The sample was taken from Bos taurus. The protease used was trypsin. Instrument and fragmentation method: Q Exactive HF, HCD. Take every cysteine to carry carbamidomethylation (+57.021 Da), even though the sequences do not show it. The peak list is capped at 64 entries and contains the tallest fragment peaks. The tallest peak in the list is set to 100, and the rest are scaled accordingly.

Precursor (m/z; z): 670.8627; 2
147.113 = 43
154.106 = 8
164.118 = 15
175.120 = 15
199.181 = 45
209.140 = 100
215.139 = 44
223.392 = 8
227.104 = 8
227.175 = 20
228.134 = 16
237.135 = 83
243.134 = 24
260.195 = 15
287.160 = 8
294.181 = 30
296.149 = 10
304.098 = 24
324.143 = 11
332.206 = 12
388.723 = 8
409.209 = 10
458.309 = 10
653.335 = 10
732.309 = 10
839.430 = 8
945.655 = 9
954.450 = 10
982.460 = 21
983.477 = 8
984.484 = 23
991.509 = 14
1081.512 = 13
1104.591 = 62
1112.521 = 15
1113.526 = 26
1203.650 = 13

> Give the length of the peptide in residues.
It has 11 residues.

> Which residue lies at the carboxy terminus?
The residue is lysine (K).

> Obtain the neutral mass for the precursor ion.
1339.711 Da. Working: subtract the proton mass 1.00728 from the m/z, then multiply by 2.

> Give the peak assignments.
mz,ion
147.11,y1 +K
260.20,y2 +I
991.51,y8
1104.59,y9 +I
1203.65,y10 +V
237.14,b2 +HV
982.46,b8
332.21,b3-H2O
209.14,a2
228.13,internal-IN

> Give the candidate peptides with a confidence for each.
- HVINMCLNVIK	confident

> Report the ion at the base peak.
mz=209.140; ion=a2; description=the first 2 residues (HV), charge 1+, minus CO